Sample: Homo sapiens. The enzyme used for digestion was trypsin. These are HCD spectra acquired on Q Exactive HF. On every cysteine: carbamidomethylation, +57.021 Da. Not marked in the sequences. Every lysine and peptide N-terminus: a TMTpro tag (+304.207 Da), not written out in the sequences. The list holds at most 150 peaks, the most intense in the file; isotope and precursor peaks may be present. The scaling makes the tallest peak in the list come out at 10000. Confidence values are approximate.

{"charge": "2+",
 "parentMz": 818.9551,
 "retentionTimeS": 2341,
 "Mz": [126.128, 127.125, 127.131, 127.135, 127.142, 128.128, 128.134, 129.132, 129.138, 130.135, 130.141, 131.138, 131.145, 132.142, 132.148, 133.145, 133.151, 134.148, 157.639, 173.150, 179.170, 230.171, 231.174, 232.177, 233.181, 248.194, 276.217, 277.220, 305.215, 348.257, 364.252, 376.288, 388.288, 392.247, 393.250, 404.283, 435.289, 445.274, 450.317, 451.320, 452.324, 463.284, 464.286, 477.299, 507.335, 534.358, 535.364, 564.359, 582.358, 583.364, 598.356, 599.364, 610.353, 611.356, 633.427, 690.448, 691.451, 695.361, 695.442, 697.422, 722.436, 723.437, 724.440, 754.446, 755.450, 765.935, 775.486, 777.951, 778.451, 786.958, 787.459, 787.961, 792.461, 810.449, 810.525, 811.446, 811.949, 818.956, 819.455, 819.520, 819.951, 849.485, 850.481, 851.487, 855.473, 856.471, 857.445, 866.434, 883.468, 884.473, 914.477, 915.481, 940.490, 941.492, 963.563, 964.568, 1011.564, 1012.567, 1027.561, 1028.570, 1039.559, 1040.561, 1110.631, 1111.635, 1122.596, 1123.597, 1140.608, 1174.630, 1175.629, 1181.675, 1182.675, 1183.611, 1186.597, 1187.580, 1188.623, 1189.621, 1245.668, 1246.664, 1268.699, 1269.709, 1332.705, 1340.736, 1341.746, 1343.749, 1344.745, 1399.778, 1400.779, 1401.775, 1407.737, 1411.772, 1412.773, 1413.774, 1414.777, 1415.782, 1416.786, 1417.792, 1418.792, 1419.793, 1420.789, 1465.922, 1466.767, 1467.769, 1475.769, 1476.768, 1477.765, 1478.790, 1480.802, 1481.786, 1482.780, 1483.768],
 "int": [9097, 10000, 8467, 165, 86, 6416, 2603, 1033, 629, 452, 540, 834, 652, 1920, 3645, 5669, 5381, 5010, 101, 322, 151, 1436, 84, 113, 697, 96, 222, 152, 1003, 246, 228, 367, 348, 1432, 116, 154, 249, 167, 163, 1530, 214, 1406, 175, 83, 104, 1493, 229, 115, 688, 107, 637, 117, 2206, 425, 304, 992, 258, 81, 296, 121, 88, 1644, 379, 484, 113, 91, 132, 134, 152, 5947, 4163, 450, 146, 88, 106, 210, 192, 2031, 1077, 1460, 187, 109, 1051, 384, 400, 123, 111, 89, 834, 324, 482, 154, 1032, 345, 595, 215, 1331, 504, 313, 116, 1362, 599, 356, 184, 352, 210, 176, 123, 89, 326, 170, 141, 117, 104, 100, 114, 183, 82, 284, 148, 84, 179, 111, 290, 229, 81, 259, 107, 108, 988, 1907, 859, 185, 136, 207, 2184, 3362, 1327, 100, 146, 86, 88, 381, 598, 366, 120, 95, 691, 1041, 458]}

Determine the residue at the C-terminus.
Residue: lysine (K).

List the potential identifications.
SAFLCGVM[Oxidation]K (99%)

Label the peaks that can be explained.
y1+ (451.320); y2+ (598.356); y3+ (697.422); y4+ (754.446); y5+ (914.477); y6+ (1027.561); y7+ (1174.630); y8+ (1245.668); b1+ (392.247); b2+ (463.284); b3+ (610.353); b4+ (723.437); b5+ (883.468); b6+ (940.490); b7+ (1039.559); b8+ (1186.597); y2-CH4SO+ (534.358); y3-CH4SO+ (633.427); y4-CH4SO+ (690.448); y5-CH4SO+ (850.481); y6-CH4SO+ (963.563); y7-CH4SO+ (1110.631); y8-CH4SO+ (1181.675); b2-H2O+ (445.274); b8-CH4SO+ (1122.596); a1+ (364.252); a2+ (435.289); a3+ (582.358); a4+ (695.442); a5+ (855.473); a7+ (1011.564); precursor-CH4SO++ (786.958); precursor-NH3++ (810.449); precursor++ (818.956); cleaved tag (305.215); reporter ion (126.128); reporter ion (127.125); reporter ion (127.131); reporter ion (127.135); reporter ion (128.128); reporter ion (128.134); reporter ion (129.132); reporter ion (129.138); reporter ion (130.135); reporter ion (130.141); reporter ion (131.138); reporter ion (131.145); reporter ion (132.142); reporter ion (132.148); reporter ion (133.145); reporter ion (133.151); reporter ion (134.148); b1+ isotope (393.250); y1+ isotope (452.324); b2+ isotope (464.286); y2-CH4SO+ isotope (535.364); a3+ isotope (583.364); y2+ isotope (599.364); b3+ isotope (611.356); y4-CH4SO+ isotope (691.451); b4+ isotope (724.440); y4+ isotope (755.450); precursor-CH4SO++ isotope (787.459); precursor-CH4SO++ 2nd isotope (787.961); precursor++ isotope (819.455); precursor++ 2nd isotope (819.951); y5-CH4SO+ isotope (851.487); a5+ isotope (856.471); b5+ isotope (884.473); y5+ isotope (915.481); b6+ isotope (941.492); y6-CH4SO+ isotope (964.568); a7+ isotope (1012.567); y6+ isotope (1028.570); b7+ isotope (1040.561); y7-CH4SO+ isotope (1111.635); b8-CH4SO+ isotope (1123.597); y7+ isotope (1175.629); y8-CH4SO+ isotope (1182.675); y8+ isotope (1246.664)

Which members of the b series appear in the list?
b1, b2, b3, b4, b5, b6, b7 and b8.

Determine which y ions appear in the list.
y1, y2, y3, y4, y5, y6, y7 and y8.

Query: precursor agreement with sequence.
Theoretical m/z = 818.9560, thus error = -1.0 ppm.

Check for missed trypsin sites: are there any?
No site was missed.